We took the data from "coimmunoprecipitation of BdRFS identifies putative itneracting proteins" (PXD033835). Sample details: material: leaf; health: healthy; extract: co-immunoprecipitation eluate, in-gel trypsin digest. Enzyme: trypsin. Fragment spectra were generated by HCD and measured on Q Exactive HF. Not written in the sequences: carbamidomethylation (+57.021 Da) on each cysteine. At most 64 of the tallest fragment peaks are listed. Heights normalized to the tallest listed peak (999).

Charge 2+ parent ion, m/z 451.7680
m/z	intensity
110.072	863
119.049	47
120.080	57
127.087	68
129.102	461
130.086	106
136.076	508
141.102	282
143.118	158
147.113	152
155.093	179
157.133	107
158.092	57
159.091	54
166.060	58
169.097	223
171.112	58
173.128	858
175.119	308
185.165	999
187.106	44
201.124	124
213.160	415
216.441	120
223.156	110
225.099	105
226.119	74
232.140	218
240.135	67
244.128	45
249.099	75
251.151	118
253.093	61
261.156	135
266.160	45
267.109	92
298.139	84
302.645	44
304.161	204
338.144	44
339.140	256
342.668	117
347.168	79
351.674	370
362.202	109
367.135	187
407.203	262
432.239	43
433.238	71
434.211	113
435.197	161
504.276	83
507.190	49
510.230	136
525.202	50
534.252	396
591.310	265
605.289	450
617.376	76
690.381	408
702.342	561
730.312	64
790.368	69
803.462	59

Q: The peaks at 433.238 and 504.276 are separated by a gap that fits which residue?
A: The observed gap, 71.038, agrees with the residue mass of alanine (A), 71.037.

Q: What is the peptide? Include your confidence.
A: VIVSAATNK (high)

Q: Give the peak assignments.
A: 129.102 = y1-H2O | 130.086 = y1-NH3 | 147.113 = y1 | 185.165 = a2 | 213.160 = b2 | 244.128 = y2-NH3 | 261.156 = y2 | 362.202 = y3 | 433.238 = y4 | 504.276 = y5 | 591.310 = y6 | 690.381 = y7 | 803.462 = y8